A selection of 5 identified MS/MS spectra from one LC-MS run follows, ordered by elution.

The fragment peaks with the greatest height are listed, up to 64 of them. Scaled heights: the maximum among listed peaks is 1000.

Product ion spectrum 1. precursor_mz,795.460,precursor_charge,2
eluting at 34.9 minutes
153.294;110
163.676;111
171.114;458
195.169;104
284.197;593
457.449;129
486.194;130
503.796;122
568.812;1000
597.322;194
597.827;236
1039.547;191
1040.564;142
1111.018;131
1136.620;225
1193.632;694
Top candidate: AVLLGPPGAGKGTQAPR - 90%
PTMs: none
Identified fragments: 171.114 b2, 284.197 b3, 568.812 y12²⁺, 597.322 y13²⁺, 597.827 y13²⁺ iso1, 1039.547 y11, 1136.620 y12, 1193.632 y13

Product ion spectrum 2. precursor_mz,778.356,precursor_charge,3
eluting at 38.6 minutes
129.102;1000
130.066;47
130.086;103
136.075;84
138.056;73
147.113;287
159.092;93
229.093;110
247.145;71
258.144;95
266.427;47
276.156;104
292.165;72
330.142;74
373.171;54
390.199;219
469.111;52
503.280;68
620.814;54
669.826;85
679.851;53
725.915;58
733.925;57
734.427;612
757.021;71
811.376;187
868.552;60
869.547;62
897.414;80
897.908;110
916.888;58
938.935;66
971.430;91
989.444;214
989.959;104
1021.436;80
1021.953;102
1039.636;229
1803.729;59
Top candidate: KYTM(ox)GDAPDYDRSQWLNEK - 90%
PTMs: oxidation on M4
Identified fragments: 129.102 y1-H2O, 130.066 y2-NH3²⁺, 130.086 y1-NH3, 136.075 immonium Y, 147.113 y1, 159.092 immonium W, 258.144 y2-H2O, 276.156 y2, 292.165 b2, 373.171 y3-NH3, 390.199 y3, 503.280 y4, 669.826 y10²⁺, 757.021 parent-CH4SO³⁺, 897.414 y15²⁺

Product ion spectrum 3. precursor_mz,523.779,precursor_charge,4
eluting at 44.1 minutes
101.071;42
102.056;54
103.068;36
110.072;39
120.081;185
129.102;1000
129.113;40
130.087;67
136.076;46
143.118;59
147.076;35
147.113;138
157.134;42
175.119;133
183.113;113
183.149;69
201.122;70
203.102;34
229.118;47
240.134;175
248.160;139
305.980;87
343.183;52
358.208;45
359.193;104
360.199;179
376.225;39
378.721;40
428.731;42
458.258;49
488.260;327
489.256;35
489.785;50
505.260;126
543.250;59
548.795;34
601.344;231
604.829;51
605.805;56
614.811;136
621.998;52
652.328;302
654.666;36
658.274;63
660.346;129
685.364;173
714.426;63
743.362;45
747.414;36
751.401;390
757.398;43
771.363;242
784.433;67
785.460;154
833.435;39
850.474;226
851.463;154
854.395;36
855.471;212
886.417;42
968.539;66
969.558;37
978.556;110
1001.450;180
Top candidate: LDEREAGITEKVVFEQTK - 99%
PTMs: none
Identified fragments: 101.071 immonium Q, 102.056 immonium E, 120.081 immonium F, 129.102 y1-H2O, 129.113 immonium R, 130.087 y1-NH3, 147.113 y1, 201.122 a2, 229.118 b2, 248.160 y2, 358.208 y3-H2O, 359.193 y3-NH3, 376.225 y3, 458.258 internal TEKV, 489.785 y8²⁺, 505.260 y4, 604.829 y10²⁺, 621.998 y16³⁺, 652.328 y5, 660.346 y17³⁺, 751.401 y6, 771.363 b7, 833.435 y7-NH3, 850.474 y7, 978.556 y8
Another precursor seems to contribute: LSRQEAVALLQGQR (3+, m/z 523.64): 175.119 y1, 360.199 y3, 488.260 y4, 601.344 y5, 685.364 b6, 714.426 y6, 784.433 b7, 785.460 y7, 855.471 b8

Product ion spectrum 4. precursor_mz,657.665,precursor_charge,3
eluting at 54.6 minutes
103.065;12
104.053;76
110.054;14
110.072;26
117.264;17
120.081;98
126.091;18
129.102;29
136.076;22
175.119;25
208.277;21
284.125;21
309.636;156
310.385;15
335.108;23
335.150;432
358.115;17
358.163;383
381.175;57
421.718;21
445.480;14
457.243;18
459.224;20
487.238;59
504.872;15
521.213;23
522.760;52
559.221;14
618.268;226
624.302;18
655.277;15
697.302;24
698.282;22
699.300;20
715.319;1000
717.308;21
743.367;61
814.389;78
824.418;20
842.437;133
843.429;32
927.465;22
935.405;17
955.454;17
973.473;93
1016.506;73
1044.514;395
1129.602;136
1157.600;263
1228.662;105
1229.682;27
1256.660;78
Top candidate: ENIRTEVMALVPPADC(cam)R - 99%
PTMs: carbamidomethylation on C16
Identified fragments: 104.053 immonium M, 175.119 y1, 284.125 internal PAD, 309.636 y5²⁺, 335.150 y2, 358.163 y6²⁺, 381.175 internal PPAD, 421.718 b7²⁺, 487.238 b8²⁺, 521.213 y4, 522.760 b9²⁺, 618.268 y5, 697.302 y6-H2O, 698.282 y6-NH3, 715.319 y6, 743.367 b6, 814.389 y7, 824.418 b7-H2O, 842.437 b7, 927.465 y8, 955.454 b8-H2O, 973.473 b8, 1044.514 b9, 1129.602 a10, 1157.600 b10, 1256.660 b11

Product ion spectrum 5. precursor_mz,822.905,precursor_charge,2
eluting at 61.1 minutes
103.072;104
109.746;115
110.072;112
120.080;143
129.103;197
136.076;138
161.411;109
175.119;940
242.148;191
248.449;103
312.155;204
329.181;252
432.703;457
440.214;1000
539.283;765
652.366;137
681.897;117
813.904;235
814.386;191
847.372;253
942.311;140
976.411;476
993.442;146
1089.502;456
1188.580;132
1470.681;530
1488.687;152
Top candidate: (pyro)-QSLQVIESAMERDR - 90%
PTMs: cyclisation to pyroglutamate on the N-terminus
Identified fragments: 175.119 y1, 242.148 internal LQ, 312.155 b3, 329.181 internal SLQ, 432.703 y7²⁺, 440.214 b4, 539.283 b5, 652.366 b6, 813.904 parent-H2O²⁺, 814.386 parent-NH3²⁺, 847.372 y7-NH3, 976.411 y8-NH3, 993.442 y8, 1089.502 y9-NH3, 1470.681 b13

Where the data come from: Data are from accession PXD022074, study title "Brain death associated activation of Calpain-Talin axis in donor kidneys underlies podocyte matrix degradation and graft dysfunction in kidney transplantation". Sample origin: Homo sapiens. Sample details: run type: fraction series; material: kidney cortex biopsy, pooled; fraction: gel slice 19. Protein digestion was performed with trypsin. Tandem mass spectra were obtained on Q Exactive HF.